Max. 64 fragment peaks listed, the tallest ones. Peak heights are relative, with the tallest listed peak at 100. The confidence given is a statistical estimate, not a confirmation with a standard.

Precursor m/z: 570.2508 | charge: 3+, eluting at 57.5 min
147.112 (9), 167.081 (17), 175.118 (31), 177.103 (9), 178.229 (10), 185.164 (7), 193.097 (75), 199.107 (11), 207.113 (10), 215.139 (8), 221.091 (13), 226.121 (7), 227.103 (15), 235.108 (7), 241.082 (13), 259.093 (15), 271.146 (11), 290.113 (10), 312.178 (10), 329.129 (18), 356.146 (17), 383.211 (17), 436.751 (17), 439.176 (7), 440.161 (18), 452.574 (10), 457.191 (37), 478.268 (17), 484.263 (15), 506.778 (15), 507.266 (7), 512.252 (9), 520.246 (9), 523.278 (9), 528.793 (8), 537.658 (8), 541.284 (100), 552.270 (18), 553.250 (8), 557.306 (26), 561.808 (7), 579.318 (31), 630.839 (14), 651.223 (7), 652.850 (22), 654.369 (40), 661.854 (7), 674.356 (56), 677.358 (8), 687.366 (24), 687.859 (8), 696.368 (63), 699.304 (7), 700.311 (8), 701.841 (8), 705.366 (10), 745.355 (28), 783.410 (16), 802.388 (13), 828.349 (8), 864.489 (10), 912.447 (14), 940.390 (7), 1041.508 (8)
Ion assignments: 175.118: y1, 271.146: y5²⁺, 312.178: y2, 329.129: b3-H3PO4, 383.211: y3, 457.191: b4-H3PO4, 484.263: y4, 523.278: y5-H2O, 541.284: y5, 651.223: b5-NH3, 654.369: y6, 783.410: y7, 828.349: b7-H3PO4, 912.447: y8
Leading candidate: QMS[+79.9663]QLEEELGTAHR
Confidence in the match: 0.99
Could also be: none
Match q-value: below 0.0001
Source protein: Liprin-alpha-3 (Ppfia3, P60469)
Organism: Mus musculus
Neutral mass: 1707.731 Da

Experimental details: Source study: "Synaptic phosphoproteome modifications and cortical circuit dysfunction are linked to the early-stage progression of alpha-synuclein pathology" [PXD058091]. Organism: Mus musculus. Conditions of this sample: strain: C57; material: sensorimotor cortex homogenate; treatment: alpha-synuclein preformed fibrils; time: 3 months post-injection; extract: phosphopeptide enrichment (PolyMAC). enzyme=trypsin. Acquisition: HCD on Orbitrap Fusion Lumos.